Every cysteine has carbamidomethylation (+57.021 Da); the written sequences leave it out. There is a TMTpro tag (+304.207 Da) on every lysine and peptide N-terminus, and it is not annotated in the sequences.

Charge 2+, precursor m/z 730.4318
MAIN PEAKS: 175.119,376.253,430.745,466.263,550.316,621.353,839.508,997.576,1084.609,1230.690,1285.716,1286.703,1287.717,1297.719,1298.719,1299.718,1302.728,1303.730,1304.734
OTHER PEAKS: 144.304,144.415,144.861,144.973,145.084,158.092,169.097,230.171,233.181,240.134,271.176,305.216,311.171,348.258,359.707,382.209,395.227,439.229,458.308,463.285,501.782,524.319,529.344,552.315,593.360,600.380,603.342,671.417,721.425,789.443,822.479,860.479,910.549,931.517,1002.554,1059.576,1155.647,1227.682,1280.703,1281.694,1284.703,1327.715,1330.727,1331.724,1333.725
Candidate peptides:
- ASSAPAAAAGLLR: 0.99
Formula: C57[13C]7H111N17[15N]2O19
Precursor error: +0.8 ppm
Intensity explained: 32%
Bonds covered: 10 of 12
Residues whose order the peaks leave open: P5-A6
Peak identities: 158.092 -> y1-NH3; 175.119 -> y1; 240.134 -> int APA; 271.176 -> y2-NH3; 305.216 -> whole tag; 311.171 -> int APAA; 348.258 -> a1; 376.253 -> b1; 382.209 -> int PAAAA; 439.229 -> int PAAAAG; 458.308 -> y4; 463.285 -> b2; 529.344 -> y5; 550.316 -> b3; 593.360 -> a4; 600.380 -> y6; 603.342 -> b4-H2O; 621.353 -> b4; 671.417 -> y7; 721.425 -> precursor-H2O^2+; 789.443 -> b6; 822.479 -> y9-NH3; 839.508 -> y9; 860.479 -> b7; 910.549 -> y10; 931.517 -> b8; 997.576 -> y11; 1002.554 -> b9; 1059.576 -> b10; 1084.609 -> y12

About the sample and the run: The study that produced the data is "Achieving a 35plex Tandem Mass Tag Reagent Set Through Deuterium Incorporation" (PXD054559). Sample: Homo sapiens. The sample: material: cells. The sample was digested using trypsin. The fragmentation method was HCD.